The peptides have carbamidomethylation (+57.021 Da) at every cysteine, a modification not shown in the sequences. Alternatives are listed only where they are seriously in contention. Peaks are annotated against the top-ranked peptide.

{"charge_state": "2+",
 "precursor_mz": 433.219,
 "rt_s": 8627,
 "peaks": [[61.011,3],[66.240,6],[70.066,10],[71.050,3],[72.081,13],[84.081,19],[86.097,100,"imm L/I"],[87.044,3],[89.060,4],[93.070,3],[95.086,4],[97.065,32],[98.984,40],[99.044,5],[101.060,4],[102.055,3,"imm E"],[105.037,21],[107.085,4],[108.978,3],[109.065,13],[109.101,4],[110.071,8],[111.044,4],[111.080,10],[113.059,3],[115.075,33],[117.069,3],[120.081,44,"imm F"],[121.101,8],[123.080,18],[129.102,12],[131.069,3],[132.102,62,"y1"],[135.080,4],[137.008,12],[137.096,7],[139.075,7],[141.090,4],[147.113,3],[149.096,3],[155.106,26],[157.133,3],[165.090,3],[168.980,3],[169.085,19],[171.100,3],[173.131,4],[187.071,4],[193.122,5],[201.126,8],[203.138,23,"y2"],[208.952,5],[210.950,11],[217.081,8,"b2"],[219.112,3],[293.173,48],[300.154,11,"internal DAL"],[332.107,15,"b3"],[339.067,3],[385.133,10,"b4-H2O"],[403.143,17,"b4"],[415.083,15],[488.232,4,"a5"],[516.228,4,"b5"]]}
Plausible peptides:
1) SEDALFAL	near certain, 99%
Elemental formula: C39H60N8O14
Share of listed intensity explained: 38%
Cleavages seen: 6 of 7

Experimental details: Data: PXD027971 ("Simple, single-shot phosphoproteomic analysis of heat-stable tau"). The study's record names Macaca mulatta and Rattus norvegicus. Recorded for this sample: material: dorsolateral prefrontal cortex; time: 19.5 years of age; age group: aged, low tau phosphorylation; extract: heat-stable fraction, total lysate (unenriched). enzyme=trypsin. The experiment used Q Exactive as its mass spectrometer.